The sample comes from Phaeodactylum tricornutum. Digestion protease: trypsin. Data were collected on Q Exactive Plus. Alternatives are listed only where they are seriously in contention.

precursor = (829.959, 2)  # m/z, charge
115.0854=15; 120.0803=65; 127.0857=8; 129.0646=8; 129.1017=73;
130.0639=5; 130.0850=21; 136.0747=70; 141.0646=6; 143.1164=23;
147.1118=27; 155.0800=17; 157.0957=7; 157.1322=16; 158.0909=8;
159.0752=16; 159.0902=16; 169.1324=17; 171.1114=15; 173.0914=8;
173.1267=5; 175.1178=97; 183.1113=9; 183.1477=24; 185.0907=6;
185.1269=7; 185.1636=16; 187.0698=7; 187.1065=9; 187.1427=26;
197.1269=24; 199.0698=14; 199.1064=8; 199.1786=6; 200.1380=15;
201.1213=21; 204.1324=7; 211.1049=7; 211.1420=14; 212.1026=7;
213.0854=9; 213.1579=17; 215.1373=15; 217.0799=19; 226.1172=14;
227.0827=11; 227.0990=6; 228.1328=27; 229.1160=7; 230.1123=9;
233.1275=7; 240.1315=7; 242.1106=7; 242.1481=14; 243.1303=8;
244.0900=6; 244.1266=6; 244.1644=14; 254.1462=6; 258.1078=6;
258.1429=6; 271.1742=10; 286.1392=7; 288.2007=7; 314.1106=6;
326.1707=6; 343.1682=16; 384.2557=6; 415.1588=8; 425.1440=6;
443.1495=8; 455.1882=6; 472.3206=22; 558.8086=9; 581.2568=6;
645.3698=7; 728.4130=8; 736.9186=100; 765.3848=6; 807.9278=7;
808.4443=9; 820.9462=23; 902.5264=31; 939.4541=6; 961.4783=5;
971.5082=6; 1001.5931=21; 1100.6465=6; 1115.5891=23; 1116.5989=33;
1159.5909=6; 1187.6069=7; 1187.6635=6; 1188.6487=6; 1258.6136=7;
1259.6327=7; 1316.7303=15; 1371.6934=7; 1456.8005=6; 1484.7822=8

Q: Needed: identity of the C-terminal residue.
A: Arginine (R)

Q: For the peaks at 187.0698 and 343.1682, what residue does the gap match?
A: The gap amounts to 156.0984; the matching residue is arginine (R) at residue mass 156.1011.

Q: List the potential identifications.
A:
  ADRESVVTLSEAILR 99%

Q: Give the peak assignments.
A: 736.9186 (y13^2+) | 175.1178 (y1) | 902.5264 (y8) | 820.9462 (prec-18^2+) | 472.3206 (y4) | 1001.5931 (y9) | 159.0752 (a2) | 343.1682 (b3) | 1316.7303 (y12) | 271.1742 (y2-17) | 728.4130 (y13-17^2+) | 1484.7822 (b14) | 158.0909 (y1-17) | 187.0698 (b2) | 288.2007 (y2) | 1371.6934 (b13) | 1258.6136 (b12) | 971.5082 (b9) | 384.2557 (y3-17) | 1100.6465 (y10) | 455.1882 (b4-17)

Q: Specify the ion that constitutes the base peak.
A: m/z 736.9186 represents y13^2+, namely the last 13 residues (RESVVTLSEAILR), charge 2+.